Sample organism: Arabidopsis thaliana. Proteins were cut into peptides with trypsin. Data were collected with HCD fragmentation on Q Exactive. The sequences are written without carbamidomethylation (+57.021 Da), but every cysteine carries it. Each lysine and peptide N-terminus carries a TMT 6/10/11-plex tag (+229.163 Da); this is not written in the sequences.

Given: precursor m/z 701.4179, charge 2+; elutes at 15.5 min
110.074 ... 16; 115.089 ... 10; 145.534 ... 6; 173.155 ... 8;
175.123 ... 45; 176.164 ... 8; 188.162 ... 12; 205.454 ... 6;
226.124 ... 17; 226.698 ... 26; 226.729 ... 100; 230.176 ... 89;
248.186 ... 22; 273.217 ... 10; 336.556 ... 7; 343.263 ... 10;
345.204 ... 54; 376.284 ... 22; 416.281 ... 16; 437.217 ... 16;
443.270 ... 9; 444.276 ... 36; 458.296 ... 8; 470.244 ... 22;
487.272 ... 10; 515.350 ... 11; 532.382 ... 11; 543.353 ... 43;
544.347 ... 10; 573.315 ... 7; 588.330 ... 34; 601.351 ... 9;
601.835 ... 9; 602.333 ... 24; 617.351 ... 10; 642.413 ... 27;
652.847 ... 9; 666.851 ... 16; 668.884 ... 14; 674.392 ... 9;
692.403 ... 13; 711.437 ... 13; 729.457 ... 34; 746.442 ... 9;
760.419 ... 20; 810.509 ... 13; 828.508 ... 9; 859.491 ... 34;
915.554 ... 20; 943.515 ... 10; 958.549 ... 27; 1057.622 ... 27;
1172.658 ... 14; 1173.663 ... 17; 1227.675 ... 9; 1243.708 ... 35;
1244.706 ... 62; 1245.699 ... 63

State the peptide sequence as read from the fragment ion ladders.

At charge 2+, a precursor m/z of 701.4179 gives a neutral mass of 1400.821 Da.

y series, read from the C-terminus, beginning at water plus a proton (19.018):
y1 175.123: +156.105 = R
y ion 487.272: +312.149 = a stretch that the mass alone does not identify
y ion 760.419: +273.147 = a stretch that the mass alone does not identify
y ion 859.491: +99.072 = V
y ion 958.549: +99.058 = V
y ion 1057.622: +99.073 = V
The whole peptide (MH+) lies 344.21 above the last y ion, matching D with the terminal +229.16

b series from the N-terminal end, starting value H+ (1.007):
b1 345.204: +344.197 = D with the terminal +229.16
b2 444.276: +99.072 = V
b3 543.353: +99.077 = V
b4 642.413: +99.060 = V
b5 729.457: +87.044 = S
b6 828.508: +99.051 = V
b7 915.554: +87.046 = S

That gives DVVVSVS[gap 312.149]R; these steps do not settle the rest.

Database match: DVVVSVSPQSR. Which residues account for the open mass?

312.149 = PQS (calculated 312.143)
Its calculated mass is 1400.783 Da, and the precursor gives 1400.821.

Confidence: 0.90
Assignments:
175.123: y1
230.176: whole tag
345.204: b1
416.281: a2
444.276: b2
470.244: y4-NH3
487.272: y4
515.350: a3
543.353: b3
544.347: b3 iso1
642.413: b4
692.403: precursor-H2O 2+
711.437: b5-H2O
729.457: b5
760.419: y7
810.509: b6-H2O
828.508: b6
859.491: y8
915.554: b7
958.549: y9
1057.622: y10
1227.675: b10